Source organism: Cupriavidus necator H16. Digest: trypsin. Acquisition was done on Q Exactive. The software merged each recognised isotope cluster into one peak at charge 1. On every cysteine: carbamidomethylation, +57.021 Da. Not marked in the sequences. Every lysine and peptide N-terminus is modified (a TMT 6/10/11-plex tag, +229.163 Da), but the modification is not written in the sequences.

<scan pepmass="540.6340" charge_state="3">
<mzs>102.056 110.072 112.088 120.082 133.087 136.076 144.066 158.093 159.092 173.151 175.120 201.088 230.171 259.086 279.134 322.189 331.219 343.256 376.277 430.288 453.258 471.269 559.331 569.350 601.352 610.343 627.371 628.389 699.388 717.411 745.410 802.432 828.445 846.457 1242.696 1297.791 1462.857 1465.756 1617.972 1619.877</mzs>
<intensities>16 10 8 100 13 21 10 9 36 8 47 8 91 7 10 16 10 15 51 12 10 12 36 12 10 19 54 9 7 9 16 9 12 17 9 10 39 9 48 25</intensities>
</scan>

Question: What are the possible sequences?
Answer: TVEWTFPAAGRR, 99%

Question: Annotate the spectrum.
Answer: 102.056 [Imm-E], 112.088 [Imm-R-NH3], 120.082 [Imm-F], 158.093 [y1-NH3+], 159.092 [Imm-W], 175.120 [y1+], 230.171 [whole tag], 331.219 [b1+], 430.288 [b2+], 453.258 [int. PAAGR], 559.331 [b3+], 610.343 [y6-NH3+], 627.371 [y6+], 717.411 [a4+], 745.410 [b4+], 828.445 [b5-H2O+], 846.457 [b5+]

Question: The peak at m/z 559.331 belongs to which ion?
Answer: The ion observed at m/z 559.331 is b3+. It represents the first 3 residues (TVE), charge 1+.

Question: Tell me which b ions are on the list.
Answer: b1, b2, b3, b4 and b5.

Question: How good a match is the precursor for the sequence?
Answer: The computed m/z is 540.6334; the error is therefore +1.2 ppm.